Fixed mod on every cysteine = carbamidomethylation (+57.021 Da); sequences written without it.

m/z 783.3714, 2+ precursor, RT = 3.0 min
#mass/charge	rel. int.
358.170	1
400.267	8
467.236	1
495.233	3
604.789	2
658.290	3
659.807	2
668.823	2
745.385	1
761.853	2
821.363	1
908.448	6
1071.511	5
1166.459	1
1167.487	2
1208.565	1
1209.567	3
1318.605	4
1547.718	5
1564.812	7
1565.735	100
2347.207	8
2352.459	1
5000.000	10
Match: TQQHYYETDPKR
Confidence in the match: 99%
PTMs: none
Calculated monoisotopic mass: 1564.7270 Da
Share of listed intensity explained: 79%
Backbone bonds with an ion: 6 of 11
Order not shown by the fragments: T1-Q2, E7-D9, P10-R12
Assigned peaks: 358.170 -> b3, 400.267 -> y3, 467.236 -> a4, 495.233 -> b4, 604.789 -> y9++, 658.290 -> b5, 659.807 -> y10-H2O++, 668.823 -> y10++, 745.385 -> y6, 821.363 -> b6, 908.448 -> y7, 1071.511 -> y8, 1166.459 -> b9, 1208.565 -> y9, 1318.605 -> y10-H2O, 1565.735 -> prec

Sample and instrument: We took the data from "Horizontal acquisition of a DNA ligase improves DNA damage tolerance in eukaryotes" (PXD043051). Origin (species): Adineta vaga. Sample conditions: material: whole animal soluble protein extract. Proteolytic enzyme: trypsin. Instrument: timsTOF Pro.